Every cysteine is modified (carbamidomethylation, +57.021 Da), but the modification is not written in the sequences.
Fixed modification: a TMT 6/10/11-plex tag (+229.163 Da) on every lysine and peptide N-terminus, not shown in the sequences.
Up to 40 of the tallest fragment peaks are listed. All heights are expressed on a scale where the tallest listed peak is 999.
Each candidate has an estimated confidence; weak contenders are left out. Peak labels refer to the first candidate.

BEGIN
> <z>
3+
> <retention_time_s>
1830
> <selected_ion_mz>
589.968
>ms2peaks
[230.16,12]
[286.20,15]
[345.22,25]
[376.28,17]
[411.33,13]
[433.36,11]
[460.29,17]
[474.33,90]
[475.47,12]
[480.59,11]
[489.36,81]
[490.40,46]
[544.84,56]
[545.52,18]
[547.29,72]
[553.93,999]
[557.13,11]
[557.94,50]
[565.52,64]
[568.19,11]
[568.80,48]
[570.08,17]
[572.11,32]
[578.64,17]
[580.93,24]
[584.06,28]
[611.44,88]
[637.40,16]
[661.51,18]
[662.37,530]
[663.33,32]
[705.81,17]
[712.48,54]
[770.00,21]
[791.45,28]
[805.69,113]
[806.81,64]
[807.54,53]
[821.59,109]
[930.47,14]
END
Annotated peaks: y6 821.59; y7++ 489.36; y8++ 553.93; y9++ 611.44; y11++ 712.48; b1 345.22; b3 547.29; b4 662.37; b5 791.45; b6++ 474.33; y8-H2O++ 544.84; parent-H2O+++ 584.06; b4 13C 663.33
Suggested sequence: DSDDERPSFGGK [0.99]
Modifications: only the fixed ones | Formula: C69[13C]8H120N18[15N]2O27 | Calculated mass: 1766.8841 Da | Bonds covered: 5 of 11 | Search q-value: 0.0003 | Protein: Tuftelin-interacting protein 11 (TFIP11, Q9UBB9) | Location: 58-69 | Observed mass: 1766.882 Da | Stretches of unproven order: S2-D3, P7-K12

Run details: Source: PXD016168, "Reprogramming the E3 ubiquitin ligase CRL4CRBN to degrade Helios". Source organism: Homo sapiens. Sample details: run type: fraction series; strain: Jurkat; material: cells; health: T-cell acute lymphoblastic leukemia cell line; time: 4 hours; tmt channels: vehicle (DMSO) x3, ALV1 1 µM, ALV2 1 µM; fraction: 18. Peptides were produced with trypsin as the protease. Measured on Orbitrap Fusion Lumos (CID). MS2 resolution: low (0.5 m/z tolerance).